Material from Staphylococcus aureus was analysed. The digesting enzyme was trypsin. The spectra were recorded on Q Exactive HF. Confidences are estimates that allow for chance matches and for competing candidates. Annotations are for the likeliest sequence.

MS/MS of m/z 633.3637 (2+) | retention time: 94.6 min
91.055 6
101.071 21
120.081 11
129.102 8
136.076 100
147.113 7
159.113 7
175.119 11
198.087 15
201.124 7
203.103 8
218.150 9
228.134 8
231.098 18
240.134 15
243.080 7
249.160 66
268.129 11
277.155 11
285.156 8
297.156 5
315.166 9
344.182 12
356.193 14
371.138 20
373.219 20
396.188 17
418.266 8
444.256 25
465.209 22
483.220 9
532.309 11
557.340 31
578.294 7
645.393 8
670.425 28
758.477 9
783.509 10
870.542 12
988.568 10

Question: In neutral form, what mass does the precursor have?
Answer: The value is 1264.713 Da, the product of (m/z − 1.00728) and 2.

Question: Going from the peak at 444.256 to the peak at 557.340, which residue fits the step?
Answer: The gap comes to 113.084. The residue that fits is leucine or isoleucine (L/I), residue mass 113.084.

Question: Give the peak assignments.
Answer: y1 = 175.12 | y3 = 373.22 | y4 = 444.26 | y5 = 557.34 | y6 = 670.43 | y7 = 783.51 | y8 = 870.54 | b3 = 268.13 | b4 = 396.19 | b5 = 483.22 | y3-NH3 = 356.19 | b5-H2O = 465.21 | b6-H2O = 578.29 | a3 = 240.13 | int(GVQ) = 285.16 | int(VQS-H2O) = 297.16 | int(VQS) = 315.17 | imm Q = 101.07

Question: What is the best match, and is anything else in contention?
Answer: (pyro)-QGVQSLILAPTR
Confidence in the match: very strong

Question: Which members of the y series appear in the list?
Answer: y1, y3, y4, y5, y6, y7 and y8.

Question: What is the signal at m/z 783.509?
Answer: m/z 783.509, ion y7, the last 7 residues (LILAPTR), charge 1+.